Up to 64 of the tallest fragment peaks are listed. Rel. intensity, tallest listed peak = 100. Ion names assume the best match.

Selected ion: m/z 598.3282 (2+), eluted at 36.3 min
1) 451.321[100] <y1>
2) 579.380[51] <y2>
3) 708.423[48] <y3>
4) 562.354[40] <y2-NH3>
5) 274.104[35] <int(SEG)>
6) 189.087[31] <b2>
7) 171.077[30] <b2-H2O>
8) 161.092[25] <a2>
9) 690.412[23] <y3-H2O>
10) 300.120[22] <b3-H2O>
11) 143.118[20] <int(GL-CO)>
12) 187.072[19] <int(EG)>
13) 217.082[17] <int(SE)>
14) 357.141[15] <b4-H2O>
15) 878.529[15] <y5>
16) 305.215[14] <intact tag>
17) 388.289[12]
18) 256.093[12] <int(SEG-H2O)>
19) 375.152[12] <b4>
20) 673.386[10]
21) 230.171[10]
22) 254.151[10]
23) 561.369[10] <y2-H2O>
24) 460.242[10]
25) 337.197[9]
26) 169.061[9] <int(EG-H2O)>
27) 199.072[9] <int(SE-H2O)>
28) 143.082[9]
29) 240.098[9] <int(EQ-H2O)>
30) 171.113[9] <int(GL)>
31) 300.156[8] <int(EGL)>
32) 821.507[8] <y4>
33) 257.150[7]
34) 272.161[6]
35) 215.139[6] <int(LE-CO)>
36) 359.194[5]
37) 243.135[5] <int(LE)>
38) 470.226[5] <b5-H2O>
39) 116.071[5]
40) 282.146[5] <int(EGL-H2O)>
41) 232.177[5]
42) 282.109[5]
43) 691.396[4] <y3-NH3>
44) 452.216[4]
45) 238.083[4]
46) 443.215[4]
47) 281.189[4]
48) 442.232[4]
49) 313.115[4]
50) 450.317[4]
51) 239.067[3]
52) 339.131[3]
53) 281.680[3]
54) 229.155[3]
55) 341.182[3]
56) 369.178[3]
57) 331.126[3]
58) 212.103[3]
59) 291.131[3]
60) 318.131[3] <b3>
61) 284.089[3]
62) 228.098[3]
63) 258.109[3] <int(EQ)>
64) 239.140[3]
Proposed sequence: TSEGLEQK[TMTpro]
Estimated confidence: 99%
Mods: a TMTpro tag on K8
Elemental formula: C44[13C]7H87N11[15N]2O19
From protein: Band 4.1-like protein 3 (Epb41l3, Q9WV92)
Organism: Mus musculus

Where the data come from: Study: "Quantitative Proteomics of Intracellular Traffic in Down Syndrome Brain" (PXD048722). The sample is from Mus musculus. Enzyme: trypsin. Which instrument? Orbitrap Fusion.